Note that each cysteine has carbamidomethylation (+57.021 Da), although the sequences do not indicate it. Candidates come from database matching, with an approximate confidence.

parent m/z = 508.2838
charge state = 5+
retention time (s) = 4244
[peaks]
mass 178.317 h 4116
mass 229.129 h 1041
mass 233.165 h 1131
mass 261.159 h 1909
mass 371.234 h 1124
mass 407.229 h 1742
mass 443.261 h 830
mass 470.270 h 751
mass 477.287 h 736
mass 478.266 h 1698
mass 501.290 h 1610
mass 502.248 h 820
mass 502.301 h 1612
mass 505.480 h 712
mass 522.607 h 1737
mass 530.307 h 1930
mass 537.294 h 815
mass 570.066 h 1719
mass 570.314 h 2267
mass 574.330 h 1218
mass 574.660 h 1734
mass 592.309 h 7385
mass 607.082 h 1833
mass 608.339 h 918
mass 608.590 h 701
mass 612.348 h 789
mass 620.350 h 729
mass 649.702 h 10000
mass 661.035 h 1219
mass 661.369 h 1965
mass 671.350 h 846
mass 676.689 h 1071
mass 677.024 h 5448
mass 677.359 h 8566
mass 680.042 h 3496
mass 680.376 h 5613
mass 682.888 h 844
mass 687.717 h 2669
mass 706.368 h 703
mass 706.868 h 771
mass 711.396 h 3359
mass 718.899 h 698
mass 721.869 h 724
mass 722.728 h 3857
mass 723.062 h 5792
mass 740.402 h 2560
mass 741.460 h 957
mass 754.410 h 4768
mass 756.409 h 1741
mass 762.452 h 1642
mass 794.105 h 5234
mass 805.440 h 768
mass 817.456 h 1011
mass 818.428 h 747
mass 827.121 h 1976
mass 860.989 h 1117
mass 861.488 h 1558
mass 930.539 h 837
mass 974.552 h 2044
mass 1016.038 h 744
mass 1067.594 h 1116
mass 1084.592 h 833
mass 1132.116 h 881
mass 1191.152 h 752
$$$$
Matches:
- IFEANKPLLSHPDKIYPGQTLR (0.99)
Mods: none
Formula: C117H185N31O32
Mass error: +1.0 ppm
Explained intensity: 59%
Bond coverage: 14 of 21
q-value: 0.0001
Matched peaks: 233.165: a2, 261.159: b2, 407.229: c3, 478.266: c4, 501.290: z4, 502.301: z4+H, 530.307: z9++, 574.330: y5, 592.309: c5, 612.348: y16+++, 649.702: z17+++, 661.035: c17+++, 661.369: c17+++ M+1, 680.042: c18+++, 680.376: c18+++ M+1, 682.888: c12++, 687.717: z18+++, 711.396: z19+++, 722.728: c19+++, 723.062: c19+++ M+1, 740.402: c13++, 754.410: z20+++, 794.105: c21+++, 817.456: c7, 818.428: z7, 860.989: c15++, 861.488: c15++ M+1, 930.539: c8

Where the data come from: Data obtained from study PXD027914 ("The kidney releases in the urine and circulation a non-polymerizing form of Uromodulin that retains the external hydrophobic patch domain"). The digesting enzyme was trypsin. Spectra were acquired by EThcD fragmentation.